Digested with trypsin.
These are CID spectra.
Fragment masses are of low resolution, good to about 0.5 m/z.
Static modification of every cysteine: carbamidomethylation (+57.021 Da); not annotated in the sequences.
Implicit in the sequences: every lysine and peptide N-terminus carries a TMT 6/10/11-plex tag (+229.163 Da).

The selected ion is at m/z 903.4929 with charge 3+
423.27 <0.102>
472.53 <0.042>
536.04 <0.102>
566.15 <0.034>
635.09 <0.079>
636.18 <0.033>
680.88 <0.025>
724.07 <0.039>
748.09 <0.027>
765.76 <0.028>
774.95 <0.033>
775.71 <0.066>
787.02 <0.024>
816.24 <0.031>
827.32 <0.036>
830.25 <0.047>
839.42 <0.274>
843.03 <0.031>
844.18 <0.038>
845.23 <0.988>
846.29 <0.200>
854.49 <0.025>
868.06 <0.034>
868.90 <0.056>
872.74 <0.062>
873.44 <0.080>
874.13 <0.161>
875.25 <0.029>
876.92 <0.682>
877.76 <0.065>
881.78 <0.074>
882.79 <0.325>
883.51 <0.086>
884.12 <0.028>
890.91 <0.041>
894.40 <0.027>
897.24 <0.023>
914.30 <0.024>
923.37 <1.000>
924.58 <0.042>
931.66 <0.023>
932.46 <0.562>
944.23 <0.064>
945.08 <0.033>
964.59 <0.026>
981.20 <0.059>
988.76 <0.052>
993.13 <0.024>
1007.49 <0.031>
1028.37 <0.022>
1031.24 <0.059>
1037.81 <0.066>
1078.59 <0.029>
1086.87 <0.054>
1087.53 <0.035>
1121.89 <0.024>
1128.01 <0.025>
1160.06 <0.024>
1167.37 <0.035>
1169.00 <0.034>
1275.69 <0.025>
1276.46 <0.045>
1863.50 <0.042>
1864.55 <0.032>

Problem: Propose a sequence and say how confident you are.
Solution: LKEDSEAESTESVPLVCK
Assignment confidence: 99%

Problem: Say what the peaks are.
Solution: 536.04 (y2), 635.09 (y3), 748.09 (y4), 845.23 (y5), 423.27 (y5++), 724.07 (b9++), 932.46 (b13++), 1086.87 (b16++), 923.37 (b13-H2O++), 839.42 (y13++ or b11++), 882.79 (y14++ or b12++), 636.18 (y3 13C), 846.29 (y5 13C)

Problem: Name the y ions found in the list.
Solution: y2, y3, y4 and y5.

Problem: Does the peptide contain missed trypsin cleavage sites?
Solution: Total missed: 1 (after K2).

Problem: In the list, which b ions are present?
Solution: b9, b13 and b16.